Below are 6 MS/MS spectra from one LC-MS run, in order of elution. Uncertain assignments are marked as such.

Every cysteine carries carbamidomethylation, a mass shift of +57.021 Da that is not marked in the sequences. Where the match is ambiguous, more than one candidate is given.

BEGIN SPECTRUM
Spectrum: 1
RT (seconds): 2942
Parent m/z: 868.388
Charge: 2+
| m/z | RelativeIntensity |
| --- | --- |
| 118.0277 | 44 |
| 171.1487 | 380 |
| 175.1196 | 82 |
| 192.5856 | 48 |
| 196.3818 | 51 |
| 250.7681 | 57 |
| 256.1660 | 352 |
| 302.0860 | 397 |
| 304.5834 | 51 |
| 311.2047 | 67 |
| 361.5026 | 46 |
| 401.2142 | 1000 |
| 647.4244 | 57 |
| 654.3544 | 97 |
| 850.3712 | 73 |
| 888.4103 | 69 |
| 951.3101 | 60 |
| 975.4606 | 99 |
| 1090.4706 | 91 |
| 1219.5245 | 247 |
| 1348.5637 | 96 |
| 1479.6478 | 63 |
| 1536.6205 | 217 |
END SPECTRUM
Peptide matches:
- VVGMEEDSSM(+15.99)GPVPER at M+1 | almost certain, 99%
Precursor neutral mass: 1734.761 Da (M+1 peak)
Peak annotations: 175.1196 = y1, 401.2142 = y3, 654.3544 = y6, 888.4103 = y8, 975.4606 = y9, 1090.4706 = y10, 1219.5245 = y11, 1348.5637 = y12, 1536.6205 = y14, 256.1660 = b3, 171.1487 = a2

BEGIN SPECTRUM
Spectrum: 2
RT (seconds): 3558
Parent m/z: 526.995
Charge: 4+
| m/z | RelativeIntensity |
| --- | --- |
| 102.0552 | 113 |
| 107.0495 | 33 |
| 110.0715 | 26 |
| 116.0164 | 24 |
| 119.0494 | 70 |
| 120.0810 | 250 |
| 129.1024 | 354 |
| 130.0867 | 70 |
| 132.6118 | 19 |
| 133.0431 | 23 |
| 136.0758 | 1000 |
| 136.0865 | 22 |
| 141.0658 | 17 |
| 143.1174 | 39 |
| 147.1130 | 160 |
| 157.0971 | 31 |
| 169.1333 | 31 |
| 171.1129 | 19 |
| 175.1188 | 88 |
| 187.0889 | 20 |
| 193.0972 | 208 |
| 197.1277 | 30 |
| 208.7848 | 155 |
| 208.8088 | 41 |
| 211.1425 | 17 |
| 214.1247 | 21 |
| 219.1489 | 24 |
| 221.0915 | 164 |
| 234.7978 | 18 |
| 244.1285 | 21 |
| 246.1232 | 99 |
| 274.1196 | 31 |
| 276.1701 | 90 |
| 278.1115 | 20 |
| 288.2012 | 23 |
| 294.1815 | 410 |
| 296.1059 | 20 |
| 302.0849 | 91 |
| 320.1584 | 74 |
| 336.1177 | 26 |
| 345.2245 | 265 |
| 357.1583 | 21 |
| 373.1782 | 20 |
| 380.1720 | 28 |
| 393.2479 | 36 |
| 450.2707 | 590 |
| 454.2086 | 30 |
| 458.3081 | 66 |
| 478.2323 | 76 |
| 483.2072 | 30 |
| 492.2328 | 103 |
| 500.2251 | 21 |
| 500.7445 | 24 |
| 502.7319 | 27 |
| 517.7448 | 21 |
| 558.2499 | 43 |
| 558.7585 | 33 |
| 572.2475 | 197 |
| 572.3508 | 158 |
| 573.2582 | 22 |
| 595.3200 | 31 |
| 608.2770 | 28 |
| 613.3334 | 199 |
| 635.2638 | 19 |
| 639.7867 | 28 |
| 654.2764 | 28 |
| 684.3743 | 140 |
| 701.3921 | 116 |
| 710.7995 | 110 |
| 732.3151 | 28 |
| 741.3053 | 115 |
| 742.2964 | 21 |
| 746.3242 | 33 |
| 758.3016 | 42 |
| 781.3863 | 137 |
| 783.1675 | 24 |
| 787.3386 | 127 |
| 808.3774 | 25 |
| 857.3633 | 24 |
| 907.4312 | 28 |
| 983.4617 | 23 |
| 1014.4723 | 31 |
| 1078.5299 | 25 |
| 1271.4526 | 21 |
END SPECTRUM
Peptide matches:
- GYDKEGHPVCYNAYGVFK at M+1 | almost certain, 99%
Precursor neutral mass: 2103.951 Da (M+1 peak)
Peak annotations: 147.1130 = y1, 294.1815 = y2, 393.2479 = y3, 197.1277 = y3^2+, 450.2707 = y4, 613.3334 = y5, 684.3743 = y6, 221.0915 = b2, 336.1177 = b3, 787.3386 = b7, 983.4617 = b9, 492.2328 = b9^2+, 572.2475 = b10^2+, 710.7995 = b12^2+, 746.3242 = b13^2+, 129.1024 = y1-18, 130.0867 = y1-17, 276.1701 = y2-18, 781.3863 = y7-17, 193.0972 = a2, 157.0971 = internal GV, 244.1285 = internal DK, 278.1115 = internal YN, 320.1584 = internal YGV, 357.1583 = internal PVC, 102.0552 = immonium E, 110.0715 = immonium H, 120.0810 = immonium F, 133.0431 = immonium C(cam), 136.0758 = immonium Y

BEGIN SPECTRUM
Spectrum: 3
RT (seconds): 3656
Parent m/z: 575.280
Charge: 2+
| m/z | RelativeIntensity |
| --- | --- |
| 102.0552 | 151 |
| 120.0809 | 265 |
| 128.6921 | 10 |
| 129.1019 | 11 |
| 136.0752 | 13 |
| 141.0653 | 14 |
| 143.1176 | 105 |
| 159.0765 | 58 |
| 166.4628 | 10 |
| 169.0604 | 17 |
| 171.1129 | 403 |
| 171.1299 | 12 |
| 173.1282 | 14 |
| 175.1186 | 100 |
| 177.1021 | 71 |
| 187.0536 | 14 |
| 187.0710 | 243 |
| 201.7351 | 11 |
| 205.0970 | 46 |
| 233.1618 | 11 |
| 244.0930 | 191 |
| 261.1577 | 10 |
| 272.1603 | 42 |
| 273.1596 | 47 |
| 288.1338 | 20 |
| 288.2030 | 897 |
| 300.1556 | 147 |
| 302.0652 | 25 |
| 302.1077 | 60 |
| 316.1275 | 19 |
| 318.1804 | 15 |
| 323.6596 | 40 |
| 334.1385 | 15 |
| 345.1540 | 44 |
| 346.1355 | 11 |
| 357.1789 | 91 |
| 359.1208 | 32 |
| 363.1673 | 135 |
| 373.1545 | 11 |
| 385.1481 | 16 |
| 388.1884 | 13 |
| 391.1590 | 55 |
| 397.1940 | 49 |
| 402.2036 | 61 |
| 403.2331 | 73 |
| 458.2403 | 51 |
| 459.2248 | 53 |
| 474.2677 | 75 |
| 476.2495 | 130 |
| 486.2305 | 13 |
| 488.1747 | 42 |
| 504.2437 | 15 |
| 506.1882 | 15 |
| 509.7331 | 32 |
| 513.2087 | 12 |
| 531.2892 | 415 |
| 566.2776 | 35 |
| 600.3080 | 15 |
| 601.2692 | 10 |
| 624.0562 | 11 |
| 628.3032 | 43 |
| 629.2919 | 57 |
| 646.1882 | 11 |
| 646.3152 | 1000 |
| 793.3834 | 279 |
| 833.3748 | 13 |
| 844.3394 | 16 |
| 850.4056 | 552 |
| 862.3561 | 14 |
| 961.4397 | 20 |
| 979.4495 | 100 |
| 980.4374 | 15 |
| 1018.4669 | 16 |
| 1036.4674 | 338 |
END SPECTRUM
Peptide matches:
- LGEGFN(+0.98)GADLR | almost certain, 99%
Organism: Arabidopsis thaliana
Precursor neutral mass: 1148.545 Da
Peak annotations: 175.1186 = y1, 288.2030 = y2, 403.2331 = y3, 474.2677 = y4, 531.2892 = y5, 646.3152 = y6, 323.6596 = y6^2+, 793.3834 = y7, 397.1940 = y7^2+, 850.4056 = y8, 979.4495 = y9, 1036.4674 = y10, 171.1129 = b2, 300.1556 = b3, 357.1789 = b4, 504.2437 = b5, 862.3561 = b9, 628.3032 = y6-18, 629.2919 = y6-17, 388.1884 = y7-18^2+, 833.3748 = y8-17, 961.4397 = y9-18, 1018.4669 = y10-18, 509.7331 = y10-18^2+, 486.2305 = b5-18, 844.3394 = b9-18, 143.1176 = a2, 272.1603 = a3, 476.2495 = a5, 566.2776 = parent-18^2+, 159.0765 = internal GE-28, 169.0604 = internal GE-18, 177.1021 = internal GF-28, 187.0710 = internal GE, 205.0970 = internal GF, 244.0930 = internal GEG, 316.1275 = internal EGF-18, 334.1385 = internal EGF, 359.1208 = internal N(+0.98)GAD, 391.1590 = internal GEGF, 102.0552 = immonium E, 120.0809 = immonium F

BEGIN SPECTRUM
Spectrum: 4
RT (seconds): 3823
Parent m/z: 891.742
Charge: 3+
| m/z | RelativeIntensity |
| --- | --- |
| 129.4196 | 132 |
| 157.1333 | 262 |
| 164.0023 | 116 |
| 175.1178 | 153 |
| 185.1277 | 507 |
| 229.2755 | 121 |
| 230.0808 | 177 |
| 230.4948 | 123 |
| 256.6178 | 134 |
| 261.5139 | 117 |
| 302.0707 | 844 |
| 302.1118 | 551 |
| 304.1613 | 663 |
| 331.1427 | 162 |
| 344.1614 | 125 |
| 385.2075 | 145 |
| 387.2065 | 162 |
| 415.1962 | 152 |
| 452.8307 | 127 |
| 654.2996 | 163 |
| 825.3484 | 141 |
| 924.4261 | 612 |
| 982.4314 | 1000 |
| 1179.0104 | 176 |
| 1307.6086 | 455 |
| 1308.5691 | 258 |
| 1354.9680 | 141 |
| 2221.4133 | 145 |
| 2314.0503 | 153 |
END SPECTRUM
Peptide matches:
- AIMAQYM(+15.99)PLDSQPEVPNHTNDER at M+1 | highly likely, 90%
Precursor neutral mass: 2672.204 Da (M+1 peak)
Peak annotations: 175.1178 = y1, 304.1613 = y2, 982.4314 = y8, 1307.6086 = y11, 654.2996 = y11^2+, 924.4261 = y16^2+, 1179.0104 = y20^2+, 185.1277 = b2, 387.2065 = b4, 825.3484 = b7, 157.1333 = a2, 331.1427 = internal MAQ

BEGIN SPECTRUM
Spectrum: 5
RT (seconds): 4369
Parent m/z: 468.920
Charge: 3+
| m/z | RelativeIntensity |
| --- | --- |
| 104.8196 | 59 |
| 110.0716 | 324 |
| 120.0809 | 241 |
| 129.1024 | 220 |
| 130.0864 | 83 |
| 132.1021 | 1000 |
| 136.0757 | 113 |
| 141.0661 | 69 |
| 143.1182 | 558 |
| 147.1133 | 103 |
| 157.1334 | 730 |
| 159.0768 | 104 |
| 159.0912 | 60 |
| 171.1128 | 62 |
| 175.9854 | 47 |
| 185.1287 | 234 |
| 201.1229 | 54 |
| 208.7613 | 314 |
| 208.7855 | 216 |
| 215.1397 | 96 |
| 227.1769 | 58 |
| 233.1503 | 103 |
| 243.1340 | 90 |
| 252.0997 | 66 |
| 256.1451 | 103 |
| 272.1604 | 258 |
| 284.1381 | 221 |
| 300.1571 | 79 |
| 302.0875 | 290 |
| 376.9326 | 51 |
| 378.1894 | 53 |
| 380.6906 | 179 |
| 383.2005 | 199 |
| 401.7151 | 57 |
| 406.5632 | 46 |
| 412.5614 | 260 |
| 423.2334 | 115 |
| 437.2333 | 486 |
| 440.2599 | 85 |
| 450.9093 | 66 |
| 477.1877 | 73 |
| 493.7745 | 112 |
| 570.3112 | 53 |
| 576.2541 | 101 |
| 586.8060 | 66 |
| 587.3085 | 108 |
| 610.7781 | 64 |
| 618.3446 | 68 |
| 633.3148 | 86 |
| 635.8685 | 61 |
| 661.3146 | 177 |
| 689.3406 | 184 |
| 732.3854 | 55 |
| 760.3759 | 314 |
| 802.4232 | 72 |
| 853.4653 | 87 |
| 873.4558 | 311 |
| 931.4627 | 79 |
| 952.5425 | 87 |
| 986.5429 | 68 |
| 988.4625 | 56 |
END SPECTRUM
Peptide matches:
- ALSDHHVLLEGTL | about even, 60%
- ALSDHHVILEGTL | less likely, 35%
Precursor neutral mass: 1403.738 Da
Peak annotations (best match): 132.1021 = y1, 233.1503 = y2, 185.1287 = b2, 272.1604 = b3, 760.3759 = b7, 380.6906 = b7^2+, 873.4558 = b8, 437.2333 = b8^2+, 986.5429 = b9, 493.7745 = b9^2+, 586.8060 = b11^2+, 215.1397 = y2-18, 157.1334 = a2, 141.0661 = internal GT-18, 159.0768 = internal GT, 201.1229 = internal LS, 227.1769 = internal LL, 243.1340 = internal LE, 300.1571 = internal LEG, 477.1877 = internal SDHH, 110.0716 = immonium H

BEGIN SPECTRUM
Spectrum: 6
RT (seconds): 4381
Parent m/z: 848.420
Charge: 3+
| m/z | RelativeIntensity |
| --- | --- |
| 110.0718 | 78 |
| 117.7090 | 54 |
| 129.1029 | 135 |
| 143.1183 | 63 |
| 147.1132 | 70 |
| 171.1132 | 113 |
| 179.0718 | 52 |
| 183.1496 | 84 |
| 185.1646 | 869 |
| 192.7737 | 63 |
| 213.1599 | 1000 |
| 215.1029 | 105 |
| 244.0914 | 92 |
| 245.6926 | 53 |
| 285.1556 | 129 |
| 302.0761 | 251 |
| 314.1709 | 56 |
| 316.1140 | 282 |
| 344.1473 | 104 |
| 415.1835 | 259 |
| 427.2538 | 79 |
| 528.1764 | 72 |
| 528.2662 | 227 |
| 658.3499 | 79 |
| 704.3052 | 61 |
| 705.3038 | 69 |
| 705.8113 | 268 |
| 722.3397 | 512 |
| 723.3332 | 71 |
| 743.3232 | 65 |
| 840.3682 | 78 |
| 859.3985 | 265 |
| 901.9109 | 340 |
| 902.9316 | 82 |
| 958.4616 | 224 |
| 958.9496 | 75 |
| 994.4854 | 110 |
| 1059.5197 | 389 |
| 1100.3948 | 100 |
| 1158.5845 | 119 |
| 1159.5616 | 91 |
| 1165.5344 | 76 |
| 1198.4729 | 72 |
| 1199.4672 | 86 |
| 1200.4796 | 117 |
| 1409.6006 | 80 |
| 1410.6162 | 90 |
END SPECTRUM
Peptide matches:
- LVVDEAINDDNSVVSLHPTTM(+15.99)EK at M+1 | highly likely, 90%
Organism: Arabidopsis thaliana
Precursor neutral mass: 2542.238 Da (M+1 peak)
Peak annotations: 147.1132 = y1, 722.3397 = y6, 859.3985 = y7, 1059.5197 = y9, 1158.5845 = y10, 901.9109 = y16^2+, 958.4616 = y17^2+, 1165.5344 = y21^2+, 213.1599 = b2, 427.2538 = b4, 129.1029 = y1-18, 705.3038 = y6-17, 185.1646 = a2, 215.1029 = internal VD, 314.1709 = internal VVD, 316.1140 = internal DEA, 344.1473 = internal VDE, 415.1835 = internal VDEA, 110.0718 = immonium H

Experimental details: The sample analysed here came from Arabidopsis thaliana. Tissues homogenized, trypsin digested; full proteome fractionated by hydrophilic strong anion exchange (24 fractions), phosphopeptides IMAC-enriched and basic RP fractionated; native SEC (Superose 6, 80 fractions); DDA on Q Exactive HF. Recorded for this sample: strain: Columbia-0; genotype: wild type. Digestion: trypsin. Peptides were fragmented with HCD and the spectra were recorded on Q Exactive HF.